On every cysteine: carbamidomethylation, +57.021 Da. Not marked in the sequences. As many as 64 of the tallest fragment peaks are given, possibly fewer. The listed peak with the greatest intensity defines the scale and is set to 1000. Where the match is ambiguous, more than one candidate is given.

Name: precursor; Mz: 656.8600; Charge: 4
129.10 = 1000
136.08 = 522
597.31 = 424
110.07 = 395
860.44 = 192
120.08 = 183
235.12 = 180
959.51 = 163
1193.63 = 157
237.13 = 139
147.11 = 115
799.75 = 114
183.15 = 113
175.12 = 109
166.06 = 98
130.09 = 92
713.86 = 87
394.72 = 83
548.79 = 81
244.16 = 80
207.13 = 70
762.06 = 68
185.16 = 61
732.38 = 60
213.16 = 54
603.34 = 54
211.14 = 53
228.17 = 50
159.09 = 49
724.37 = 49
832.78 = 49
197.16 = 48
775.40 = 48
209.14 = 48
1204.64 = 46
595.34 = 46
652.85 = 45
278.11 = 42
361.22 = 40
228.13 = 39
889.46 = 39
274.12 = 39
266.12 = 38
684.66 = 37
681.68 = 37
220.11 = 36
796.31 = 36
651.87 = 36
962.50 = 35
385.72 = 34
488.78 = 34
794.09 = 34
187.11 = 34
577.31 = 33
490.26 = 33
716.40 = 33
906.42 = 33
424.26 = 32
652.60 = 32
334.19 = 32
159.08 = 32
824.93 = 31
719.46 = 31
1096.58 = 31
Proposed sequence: KVILGAHQEVNLEPHVQEIEVSR
Conf.: 0.99
Also possible: nothing close
Mods: none
Precursor error: +1.0 ppm
From protein: Plasminogen (PLG, P00747)
Position in protein: 634-656
Species: Homo sapiens
Stretches of unproven order: G5-A6, L12-E13, V21-S22
Fragment annotation: immonium H 110.07, y1 175.12, internal VI-CO 185.16, internal VS 187.11, internal HV-CO 209.14, b2-NH3 211.14, internal VI 213.16, internal NL 228.13, b2 228.17, internal PH 235.12, internal HV 237.13, internal HQ 266.12, internal PHV 334.19, y3 361.22, b8++ 424.26, b9++ 488.78, y4 490.26, y9++ 548.79, b11++ 595.34, y10++ 597.31, y5 603.34, precursor-NH3++++ 652.60, precursor-NH3++++ iso1 652.85, y17+++ 681.68, b13++ 716.40, b7 719.46, y19+++ 724.37, y6 732.38, y20+++ 762.06, y13++ 775.40, y21+++ 799.75, y14++ 824.93, y22+++ 832.78, y7 860.44, y15++ 889.46, y8 959.51, y9 1096.58, y10 1193.63

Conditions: The sample was taken from Homo sapiens. Sample conditions: material: urine; clinical group: healthy; extract: protein fraction (ultrafiltration retentate, digested); fraction: fraction 7-9; method: LC-MS/MS, Q Exactive. Method used for fragmentation: HCD.